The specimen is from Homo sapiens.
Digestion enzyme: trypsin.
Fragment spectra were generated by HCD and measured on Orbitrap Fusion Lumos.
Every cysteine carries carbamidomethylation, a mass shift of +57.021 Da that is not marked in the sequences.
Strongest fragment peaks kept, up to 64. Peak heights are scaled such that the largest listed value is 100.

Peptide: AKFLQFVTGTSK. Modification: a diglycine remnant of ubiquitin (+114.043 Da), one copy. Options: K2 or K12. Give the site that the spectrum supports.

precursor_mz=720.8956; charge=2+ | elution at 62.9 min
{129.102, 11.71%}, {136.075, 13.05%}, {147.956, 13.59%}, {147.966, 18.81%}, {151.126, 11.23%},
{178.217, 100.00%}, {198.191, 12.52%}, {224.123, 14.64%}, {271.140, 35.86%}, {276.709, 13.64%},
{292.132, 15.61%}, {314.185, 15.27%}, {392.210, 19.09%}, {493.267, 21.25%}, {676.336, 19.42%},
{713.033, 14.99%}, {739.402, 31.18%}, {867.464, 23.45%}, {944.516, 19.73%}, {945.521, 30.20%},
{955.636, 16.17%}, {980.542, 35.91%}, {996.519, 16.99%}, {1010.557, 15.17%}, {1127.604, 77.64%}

Fits K2, not K12: y7 at 739.402, y9 at 980.542 and y10 at 1127.604. Site = K2; peptide = AK[+114.0429]FLQFVTGTSK.

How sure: near certain, 99%
Peak annotations: y1-H2O at 129.10 | b2 at 314.19 | y4 at 392.21 | y5 at 493.27 | y7 at 739.40 | y8 at 867.46 | y9 at 980.54 | y10 at 1127.60